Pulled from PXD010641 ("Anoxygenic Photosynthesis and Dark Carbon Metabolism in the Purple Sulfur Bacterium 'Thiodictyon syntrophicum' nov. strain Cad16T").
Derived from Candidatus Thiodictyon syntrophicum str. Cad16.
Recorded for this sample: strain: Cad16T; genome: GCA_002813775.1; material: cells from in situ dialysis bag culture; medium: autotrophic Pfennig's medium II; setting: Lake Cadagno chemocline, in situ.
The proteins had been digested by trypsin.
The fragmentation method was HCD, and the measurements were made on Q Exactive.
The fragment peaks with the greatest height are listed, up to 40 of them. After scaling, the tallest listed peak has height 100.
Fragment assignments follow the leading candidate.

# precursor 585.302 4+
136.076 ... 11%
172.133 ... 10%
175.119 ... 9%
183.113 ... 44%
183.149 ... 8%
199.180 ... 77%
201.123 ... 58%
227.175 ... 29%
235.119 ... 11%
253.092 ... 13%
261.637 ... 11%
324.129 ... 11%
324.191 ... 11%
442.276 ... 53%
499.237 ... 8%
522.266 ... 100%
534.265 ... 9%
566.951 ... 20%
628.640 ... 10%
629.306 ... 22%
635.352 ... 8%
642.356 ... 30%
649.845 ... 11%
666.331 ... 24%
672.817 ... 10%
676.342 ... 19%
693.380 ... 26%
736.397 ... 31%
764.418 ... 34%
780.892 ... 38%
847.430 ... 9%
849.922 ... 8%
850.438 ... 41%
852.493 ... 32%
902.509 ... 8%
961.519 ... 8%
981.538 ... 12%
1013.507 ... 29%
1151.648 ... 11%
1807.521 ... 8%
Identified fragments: [(175.119, "y1"), (522.266, "y4"), (261.637, "y4^2"), (635.352, "y5"), (736.397, "y6"), (850.438, "y7"), (1013.507, "y8"), (780.892, "y13^2"), (628.640, "y16^3"), (666.331, "y17^3"), (324.191, "b3-H2O"), (201.123, "a2"), (199.180, "int LL-CO"), (227.175, "int LL"), (235.119, "int HP"), (253.092, "int DH"), (324.129, "int ADH"), (136.076, "Y immonium")]
Candidate peptides: {"EVLLADHPELAHYNTLPYSR": "90%"}
Modified residues: none
Calculated mass: 2337.1753 Da
Bond coverage: 9 of 19
From protein: Electron transfer flavoprotein subunit alpha (THSYN_13020, A0A2K8U9R0)
Position in protein: 64-83
Precursor neutral mass: 2337.179 Da
Order not fixed by the main ion series: E1-L3, A5-H7, P8-H12, P17-S19